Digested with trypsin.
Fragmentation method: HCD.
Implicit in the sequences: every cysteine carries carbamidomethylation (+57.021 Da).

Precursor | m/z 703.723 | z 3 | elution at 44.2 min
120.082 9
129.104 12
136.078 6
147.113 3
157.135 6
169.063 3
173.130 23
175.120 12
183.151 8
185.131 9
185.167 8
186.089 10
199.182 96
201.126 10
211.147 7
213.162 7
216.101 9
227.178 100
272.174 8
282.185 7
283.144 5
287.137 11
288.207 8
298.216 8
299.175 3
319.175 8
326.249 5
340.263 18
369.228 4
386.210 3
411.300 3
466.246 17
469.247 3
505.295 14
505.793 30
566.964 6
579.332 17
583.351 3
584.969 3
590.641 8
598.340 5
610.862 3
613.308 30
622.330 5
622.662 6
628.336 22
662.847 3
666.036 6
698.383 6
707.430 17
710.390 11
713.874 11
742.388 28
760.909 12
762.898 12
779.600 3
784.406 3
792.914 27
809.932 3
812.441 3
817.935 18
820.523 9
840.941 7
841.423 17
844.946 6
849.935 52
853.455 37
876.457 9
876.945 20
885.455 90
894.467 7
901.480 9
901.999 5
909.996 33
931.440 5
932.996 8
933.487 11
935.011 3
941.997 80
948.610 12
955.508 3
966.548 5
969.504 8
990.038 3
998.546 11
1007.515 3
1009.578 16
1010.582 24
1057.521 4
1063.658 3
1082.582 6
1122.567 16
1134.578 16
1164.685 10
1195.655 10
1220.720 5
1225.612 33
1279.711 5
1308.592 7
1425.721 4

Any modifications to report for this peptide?
Yes. What should be reported: oxidation on M8.

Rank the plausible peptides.
ILIANTGM(+15.99)DTDKIKIFGSR, probability 99%

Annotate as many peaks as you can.
227.178	b2
199.182	a2
885.455	y16^2+
941.997	y17^2+
849.935	y15^2+
853.455	y16-CH4SO^2+
909.996	y17-CH4SO^2+
742.388	y13^2+
792.914	y14^2+
628.336	y17^3+
876.945	y16-NH3^2+
340.263	b3
817.935	y15-CH4SO^2+
579.332	y5
466.246	y4
707.430	y6
841.423	y15-NH3^2+
760.909	y14-CH4SO^2+
948.610	y8
175.120	y1
933.487	y17-NH3^2+
710.390	y13-CH4SO^2+
998.546	y18^2+
713.874	y12^2+
287.137	internal ANT
1164.685	y10
186.089	internal AN
216.101	internal NT
120.082	imm. F
185.131	internal IA
876.457	y16-H2O^2+
319.175	y3
298.216	internal LIA
590.641	y16^3+
932.996	y17-H2O^2+
157.135	internal IA-CO
1279.711	y11
784.406	y14-NH3^2+
812.441	b8-H2O
299.175	internal IAN
411.300	b4